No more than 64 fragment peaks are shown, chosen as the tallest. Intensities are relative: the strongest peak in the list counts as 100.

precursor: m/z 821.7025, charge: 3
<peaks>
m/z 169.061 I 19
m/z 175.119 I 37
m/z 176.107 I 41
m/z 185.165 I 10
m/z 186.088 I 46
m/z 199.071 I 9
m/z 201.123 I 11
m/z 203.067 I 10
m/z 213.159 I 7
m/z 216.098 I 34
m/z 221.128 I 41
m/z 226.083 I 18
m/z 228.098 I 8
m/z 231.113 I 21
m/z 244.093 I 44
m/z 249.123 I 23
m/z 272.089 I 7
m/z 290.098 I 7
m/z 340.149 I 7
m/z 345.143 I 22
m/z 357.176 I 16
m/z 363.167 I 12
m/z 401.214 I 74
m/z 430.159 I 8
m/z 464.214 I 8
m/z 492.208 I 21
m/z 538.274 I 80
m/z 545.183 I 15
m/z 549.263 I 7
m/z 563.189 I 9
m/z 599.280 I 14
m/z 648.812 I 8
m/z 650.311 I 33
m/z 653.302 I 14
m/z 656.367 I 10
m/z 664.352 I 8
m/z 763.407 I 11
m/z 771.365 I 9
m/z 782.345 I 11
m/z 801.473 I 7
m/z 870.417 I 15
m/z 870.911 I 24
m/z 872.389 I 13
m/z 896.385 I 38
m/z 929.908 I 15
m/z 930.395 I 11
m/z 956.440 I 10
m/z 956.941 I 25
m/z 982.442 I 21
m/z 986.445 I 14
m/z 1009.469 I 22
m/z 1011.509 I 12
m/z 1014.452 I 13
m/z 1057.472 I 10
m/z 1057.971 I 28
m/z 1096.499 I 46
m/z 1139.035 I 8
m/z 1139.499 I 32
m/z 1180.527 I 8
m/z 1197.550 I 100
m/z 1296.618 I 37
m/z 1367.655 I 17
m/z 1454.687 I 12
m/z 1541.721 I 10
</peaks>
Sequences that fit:
#1 FTNELDSDSSAVTSLNEDHPER [99%]
Calculated mass: 2462.0834 Da | Precursor mass error: +0.9 ppm | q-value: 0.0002 | From protein: Innexin-2 (inx-2, Q9U3K5) | Position in protein: 358-379 | Order not fixed by the main ion series: F1-T2, S7-D8, P20-E21
Identified fragments: 175.119 [y1], 201.123 [int. VT], 203.067 [int. DS], 216.098 [int. TN], 221.128 [a2], 226.083 [int. NE-H2O], 231.113 [b2-H2O], 244.093 [int. NE], 249.123 [b2], 272.089 [int. SDS-H2O], 290.098 [int. SDS], 345.143 [int. TNE], 357.176 [int. NEL], 363.167 [b3], 401.214 [y3], 464.214 [a4], 492.208 [b4], 538.274 [y4], 599.280 [y10++], 648.812 [y11++], 653.302 [y5], 771.365 [y14++], 782.345 [y6], 872.389 [y16++], 896.385 [y7], 929.908 [y17++], 986.445 [y18++], 1009.469 [y8], 1096.499 [y9], 1180.527 [y10-NH3], 1197.550 [y10], 1296.618 [y11], 1367.655 [y12], 1454.687 [y13], 1541.721 [y14]

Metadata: The study's record names Caenorhabditis elegans and Homo sapiens. Enzyme: trypsin. Setup: Q Exactive HF, HCD.